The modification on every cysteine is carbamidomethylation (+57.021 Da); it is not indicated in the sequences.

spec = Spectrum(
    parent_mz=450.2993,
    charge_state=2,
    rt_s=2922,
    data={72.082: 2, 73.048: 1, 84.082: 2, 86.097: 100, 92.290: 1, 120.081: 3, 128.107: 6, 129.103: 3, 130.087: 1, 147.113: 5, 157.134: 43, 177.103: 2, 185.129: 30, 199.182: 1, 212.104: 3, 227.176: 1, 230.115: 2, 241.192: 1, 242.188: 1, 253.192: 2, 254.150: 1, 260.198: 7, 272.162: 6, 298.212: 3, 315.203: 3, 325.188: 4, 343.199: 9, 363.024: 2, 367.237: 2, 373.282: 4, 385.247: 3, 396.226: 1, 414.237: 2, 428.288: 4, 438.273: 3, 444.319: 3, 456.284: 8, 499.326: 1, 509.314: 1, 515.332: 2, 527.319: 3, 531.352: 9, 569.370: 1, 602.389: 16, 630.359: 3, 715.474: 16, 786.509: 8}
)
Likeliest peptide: LALASALLK - low; or LALASAILK - low
Mass alone cannot separate the I and L versions.
Fragment matches for the first candidate: 147.113 = y1 +K | 260.198 = y2 +L | 373.282 = y3 +L | 444.319 = y4 +A | 531.352 = y5 +S | 602.389 = y6 +A | 715.474 = y7 +L | 786.509 = y8 +A | 185.129 = b2 +LA | 298.212 = b3 +L | 456.284 = b5 +AS | 527.319 = b6 +A | 129.103 = y1-H2O | 130.087 = y1-NH3 | 242.188 = y2-H2O | 385.247 = y8-NH3(2+) | 438.273 = b5-H2O | 509.314 = b6-H2O | 157.134 = a2 | 428.288 = a5 | 499.326 = a6 | 199.182 = int LL-CO | 212.104 = int ASA-H2O | 227.176 = int LL | 230.115 = int ASA | 254.150 = int LAS-H2O | 272.162 = int LAS | 343.199 = int ALAS | 84.082 = imm(K-NH3) | 86.097 = imm(L/I)

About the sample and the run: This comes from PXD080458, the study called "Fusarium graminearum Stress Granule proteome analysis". Sampled organism(s): Fusarium graminearum. Recorded for this sample: extract: stress granule-enriched fraction. Digestion enzyme: trypsin. The spectra were recorded on Q Exactive.